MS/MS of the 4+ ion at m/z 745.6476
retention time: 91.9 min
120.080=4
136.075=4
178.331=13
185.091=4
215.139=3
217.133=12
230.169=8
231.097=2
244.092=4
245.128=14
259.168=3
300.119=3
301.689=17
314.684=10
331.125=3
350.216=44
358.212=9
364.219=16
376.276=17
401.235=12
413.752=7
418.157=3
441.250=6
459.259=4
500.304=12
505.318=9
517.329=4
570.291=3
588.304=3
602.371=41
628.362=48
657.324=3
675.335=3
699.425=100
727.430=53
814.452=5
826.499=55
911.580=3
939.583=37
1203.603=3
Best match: (+229.16)-GNVQVVIPFLTESYSSSQDPPEK(+229.16)
Chance of being right: 0.99
PTMs: a TMT 6/10/11-plex tag on the N-terminus and a TMT 6/10/11-plex tag on K23
Intensity explained: 88%
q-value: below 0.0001
Protein match: Ubiquitin-like modifier-activating enzyme 1 (UBA1, P22314)
Position in protein: 605-627
Protein's organism: Homo sapiens
Observed mass: 2978.561 Da
Peak labels:
120.080=4 F immonium
136.075=4 Y immonium
178.331=13 unassigned
185.091=4 unassigned
215.139=3 internal-LT
217.133=12 internal-PF-CO
230.169=8 whole tag
231.097=2 internal-TE
244.092=4 internal-QD
245.128=14 internal-PF
259.168=3 unassigned
300.119=3 unassigned
301.689=17 y3++
314.684=10 unassigned
331.125=3 internal-SQD
350.216=44 y4++
358.212=9 internal-IPF
364.219=16 unassigned
376.276=17 y1
401.235=12 b2
413.752=7 unassigned
418.157=3 internal-SSQD
441.250=6 unassigned
459.259=4 internal-PFLT
500.304=12 b3
505.318=9 y2
517.329=4 unassigned
570.291=3 unassigned
588.304=3 internal-PFLTE
602.371=41 y3
628.362=48 b4
657.324=3 unassigned
675.335=3 internal-PFLTES
699.425=100 y4
727.430=53 b5
814.452=5 y5
826.499=55 b6
911.580=3 unassigned
939.583=37 b7
1203.603=3 y9

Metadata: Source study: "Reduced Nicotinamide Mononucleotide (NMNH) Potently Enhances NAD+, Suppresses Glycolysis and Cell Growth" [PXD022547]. Sample source (organism): Homo sapiens. Recorded for this sample: material: cultured cells. Proteins were digested with trypsin. These are HCD spectra acquired on Orbitrap Fusion Lumos.